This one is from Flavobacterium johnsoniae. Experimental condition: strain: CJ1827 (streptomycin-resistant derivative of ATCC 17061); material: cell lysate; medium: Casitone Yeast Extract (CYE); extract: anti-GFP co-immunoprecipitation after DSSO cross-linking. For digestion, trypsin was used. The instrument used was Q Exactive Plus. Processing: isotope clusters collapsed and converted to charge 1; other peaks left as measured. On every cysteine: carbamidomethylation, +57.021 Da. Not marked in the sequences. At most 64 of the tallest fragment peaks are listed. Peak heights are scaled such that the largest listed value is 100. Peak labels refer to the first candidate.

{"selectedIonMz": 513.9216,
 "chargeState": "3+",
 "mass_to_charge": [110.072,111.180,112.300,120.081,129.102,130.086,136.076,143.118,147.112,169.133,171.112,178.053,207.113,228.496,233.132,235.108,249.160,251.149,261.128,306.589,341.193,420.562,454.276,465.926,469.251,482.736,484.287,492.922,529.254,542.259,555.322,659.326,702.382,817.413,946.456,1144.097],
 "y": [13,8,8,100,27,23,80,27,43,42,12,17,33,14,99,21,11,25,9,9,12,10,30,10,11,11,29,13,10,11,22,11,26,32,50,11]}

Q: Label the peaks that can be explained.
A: 147.112 (y1); 484.287 (y4); 555.322 (y5); 702.382 (y6); 817.413 (y7); 946.456 (y8); 261.128 (b2); 129.102 (y1-H2O); 130.086 (y1-NH3); 233.132 (a2); 143.118 (int. AV-CO); 171.112 (int. AV); 207.113 (int. YA-CO); 235.108 (int. YA); 251.149 (int. HL); 469.251 (int. FAHL); 110.072 (imm(H)); 120.081 (imm(F)); 136.076 (imm(Y))

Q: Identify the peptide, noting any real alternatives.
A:
#1 M[Oxidation]LYAVEDFAHLSK (prob. 0.99)

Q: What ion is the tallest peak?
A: That's imm(F) at m/z 120.081, in other words the immonium ion of phenylalanine.

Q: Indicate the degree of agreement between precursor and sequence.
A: Theoretical m/z = 513.9219, thus error = -0.6 ppm.